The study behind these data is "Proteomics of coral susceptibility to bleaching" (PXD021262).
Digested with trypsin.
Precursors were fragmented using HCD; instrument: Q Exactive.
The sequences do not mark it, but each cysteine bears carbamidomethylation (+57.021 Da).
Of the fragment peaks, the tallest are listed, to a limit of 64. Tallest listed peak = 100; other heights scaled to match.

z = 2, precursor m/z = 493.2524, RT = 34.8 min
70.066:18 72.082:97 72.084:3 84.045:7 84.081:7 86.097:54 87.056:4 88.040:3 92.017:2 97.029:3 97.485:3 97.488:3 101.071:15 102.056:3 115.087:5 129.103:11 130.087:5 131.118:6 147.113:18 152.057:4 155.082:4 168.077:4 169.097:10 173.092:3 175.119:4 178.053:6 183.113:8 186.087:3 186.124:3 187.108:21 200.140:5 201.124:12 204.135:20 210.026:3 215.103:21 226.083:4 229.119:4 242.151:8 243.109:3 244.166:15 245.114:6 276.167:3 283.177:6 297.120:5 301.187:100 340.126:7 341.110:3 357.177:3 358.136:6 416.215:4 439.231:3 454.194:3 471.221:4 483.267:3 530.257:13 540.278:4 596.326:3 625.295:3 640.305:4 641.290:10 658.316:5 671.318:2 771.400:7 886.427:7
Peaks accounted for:
- 70.066: imm. P
- 72.082: imm. V
- 84.045: imm. Q-NH3
- 84.081: imm. K-NH3
- 86.097: imm. L/I
- 87.056: imm. N
- 88.040: imm. D
- 101.071: imm. Q
- 129.103: y1-H2O
- 130.087: y1-NH3
- 147.113: y1
- 155.082: internal PG
- 186.124: y2-H2O
- 187.108: a2
- 201.124: internal DL-CO
- 204.135: y2
- 215.103: b2
- 229.119: internal DL
- 242.151: internal LQ
- 243.109: internal QN
- 283.177: y3-H2O
- 301.187: y3
- 357.177: internal DLQ
- 358.136: internal QND
- 416.215: y4
- 471.221: internal DLQN
- 530.257: y5
- 640.305: y6-H2O
- 641.290: y6-NH3
- 658.316: y6
- 771.400: y7
- 886.427: y8
Candidates:
- VDLQNDPGK, secure
Elemental formula: C41H68N12O16
Monoisotopic mass: 984.4876 Da
Error: +2.7 ppm
Matched intensity: 78%
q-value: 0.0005